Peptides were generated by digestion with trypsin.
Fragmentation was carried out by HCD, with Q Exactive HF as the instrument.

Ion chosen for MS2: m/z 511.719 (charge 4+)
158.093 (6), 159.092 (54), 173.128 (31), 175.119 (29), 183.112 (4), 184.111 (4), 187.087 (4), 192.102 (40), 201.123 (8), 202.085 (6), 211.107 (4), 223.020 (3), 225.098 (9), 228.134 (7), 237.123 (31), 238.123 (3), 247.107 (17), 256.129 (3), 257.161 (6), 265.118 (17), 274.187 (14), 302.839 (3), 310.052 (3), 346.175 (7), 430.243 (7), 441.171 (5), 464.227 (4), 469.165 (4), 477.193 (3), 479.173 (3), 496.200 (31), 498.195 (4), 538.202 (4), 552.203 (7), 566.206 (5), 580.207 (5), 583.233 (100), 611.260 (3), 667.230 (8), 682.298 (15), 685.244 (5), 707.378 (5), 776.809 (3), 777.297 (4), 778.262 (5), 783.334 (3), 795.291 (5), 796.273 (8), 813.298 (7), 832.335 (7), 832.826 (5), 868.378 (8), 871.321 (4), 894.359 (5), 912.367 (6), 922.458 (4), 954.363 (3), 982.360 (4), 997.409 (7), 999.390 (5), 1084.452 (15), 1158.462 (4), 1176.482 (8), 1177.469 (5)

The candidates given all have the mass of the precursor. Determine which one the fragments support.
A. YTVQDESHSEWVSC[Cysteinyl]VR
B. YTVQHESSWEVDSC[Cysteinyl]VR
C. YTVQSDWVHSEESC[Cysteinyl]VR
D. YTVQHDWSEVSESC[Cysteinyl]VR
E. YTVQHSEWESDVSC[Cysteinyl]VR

A - YTVQDESHSEWVSC[Cysteinyl]VR. Matched b and y ions: 11 for A, 6 for B, 6 for C, 6 for D and 7 for E.

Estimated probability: 0.90
Labelled peaks: y4 583.23, W immonium 159.09, a2 237.12, y3 496.20, internal TV-CO 173.13, y1 175.12, b2 265.12, b2-H2O 247.11, y8 1084.45, y5 682.30, y2 274.19, internal SH 225.10, b10 1176.48, y6 868.38, internal TV 201.12, b3-H2O 346.18, internal VQ 228.13, y1-NH3 158.09, y2-NH3 257.16, internal ESHS 441.17, y4-NH3 566.21, b10-H2O 1158.46, internal DESH 469.17, internal TV-H2O 183.11, y12++ 776.81, y9++ 611.26, y3-NH3 479.17, internal SC[Cysteinyl] 310.05